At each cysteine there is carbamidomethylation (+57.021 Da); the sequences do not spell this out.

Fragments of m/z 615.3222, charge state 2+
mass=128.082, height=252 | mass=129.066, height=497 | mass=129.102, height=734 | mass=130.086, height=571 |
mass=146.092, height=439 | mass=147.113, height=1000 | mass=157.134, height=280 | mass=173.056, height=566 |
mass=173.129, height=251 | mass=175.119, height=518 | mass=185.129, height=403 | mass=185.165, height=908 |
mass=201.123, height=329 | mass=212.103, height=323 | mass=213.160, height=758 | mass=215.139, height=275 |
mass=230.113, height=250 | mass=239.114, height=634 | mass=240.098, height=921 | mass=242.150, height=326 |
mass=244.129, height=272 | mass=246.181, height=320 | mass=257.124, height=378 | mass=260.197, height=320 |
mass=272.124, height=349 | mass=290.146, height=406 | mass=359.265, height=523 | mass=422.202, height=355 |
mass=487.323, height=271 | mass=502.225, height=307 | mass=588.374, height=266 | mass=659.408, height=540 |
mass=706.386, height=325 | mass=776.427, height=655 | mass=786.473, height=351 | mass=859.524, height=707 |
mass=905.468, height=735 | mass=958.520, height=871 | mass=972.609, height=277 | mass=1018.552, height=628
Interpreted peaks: 129.10 y1-H2O, 130.09 y1-NH3, 147.11 y1, 173.06 b2, 244.13 a3, 260.20 y2, 272.12 b3, 359.27 y3, 487.32 y4, 786.47 y7, 958.52 y9
Call: DGVGDGELQVIK 0.99
Precursor mass error: -0.1 ppm; Intensity explained: 31%

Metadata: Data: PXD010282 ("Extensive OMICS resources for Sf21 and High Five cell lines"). The study's record names Spodoptera frugiperda and Trichoplusia ni. Protein cleavage by trypsin. The software merged each recognised isotope cluster into one peak at charge 1.